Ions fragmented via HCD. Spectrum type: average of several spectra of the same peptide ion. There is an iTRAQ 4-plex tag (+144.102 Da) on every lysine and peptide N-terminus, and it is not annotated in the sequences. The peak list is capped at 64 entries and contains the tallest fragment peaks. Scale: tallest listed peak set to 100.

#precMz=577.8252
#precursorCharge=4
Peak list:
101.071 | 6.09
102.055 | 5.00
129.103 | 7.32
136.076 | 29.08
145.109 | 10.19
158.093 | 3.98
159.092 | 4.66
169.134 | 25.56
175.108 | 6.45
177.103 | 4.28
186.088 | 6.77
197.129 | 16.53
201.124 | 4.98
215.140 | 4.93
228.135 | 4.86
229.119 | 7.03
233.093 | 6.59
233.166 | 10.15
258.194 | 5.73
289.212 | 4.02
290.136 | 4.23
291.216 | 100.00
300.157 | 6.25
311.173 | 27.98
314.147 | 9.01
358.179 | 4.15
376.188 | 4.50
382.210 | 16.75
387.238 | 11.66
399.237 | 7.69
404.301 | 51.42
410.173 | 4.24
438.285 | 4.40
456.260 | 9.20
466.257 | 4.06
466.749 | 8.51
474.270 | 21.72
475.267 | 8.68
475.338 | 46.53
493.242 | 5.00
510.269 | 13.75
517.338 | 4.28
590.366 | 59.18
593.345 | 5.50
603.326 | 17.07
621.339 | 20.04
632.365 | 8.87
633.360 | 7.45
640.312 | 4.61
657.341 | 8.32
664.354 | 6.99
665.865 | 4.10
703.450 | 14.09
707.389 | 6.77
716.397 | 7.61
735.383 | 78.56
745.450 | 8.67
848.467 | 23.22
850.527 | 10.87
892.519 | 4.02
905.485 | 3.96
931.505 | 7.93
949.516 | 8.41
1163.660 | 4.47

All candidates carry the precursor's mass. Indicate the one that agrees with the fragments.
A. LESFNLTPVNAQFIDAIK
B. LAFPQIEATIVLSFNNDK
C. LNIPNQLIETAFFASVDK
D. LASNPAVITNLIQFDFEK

Which one? A, LESFNLTPVNAQFIDAIK. Matched b and y ions stand at 14 for A, 2 for B, 2 for C and 2 for D.

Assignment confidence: 0.99
Peak assignments: 101.071 [imm(Q)], 102.055 [imm(E)], 145.109 [whole tag], 158.093 [internal NA-CO], 169.134 [internal PV-CO], 186.088 [internal NA], 197.129 [internal PV], 201.124 [internal ID-CO], 215.140 [internal LT], 228.135 [internal NL], 229.119 [internal ID], 258.194 [b1+], 291.216 [y1+], 300.157 [internal IDA], 311.173 [internal PVN], 314.147 [internal NAQ], 376.188 [internal FID], 382.210 [internal PVNA], 387.238 [b2+], 404.301 [y2+], 456.260 [b3-H2O+], 474.270 [b3+], 475.267 [b3+ M+1], 475.338 [y3+], 510.269 [internal PVNAQ], 590.366 [y4+], 593.345 [a4+], 603.326 [b4-H2O+], 621.339 [b4+], 657.341 [internal PVNAQF], 703.450 [y5+], 707.389 [a5+], 735.383 [b5+], 848.467 [b6+], 850.527 [y6+], 931.505 [b7-H2O+], 949.516 [b7+], 1163.660 [y9+]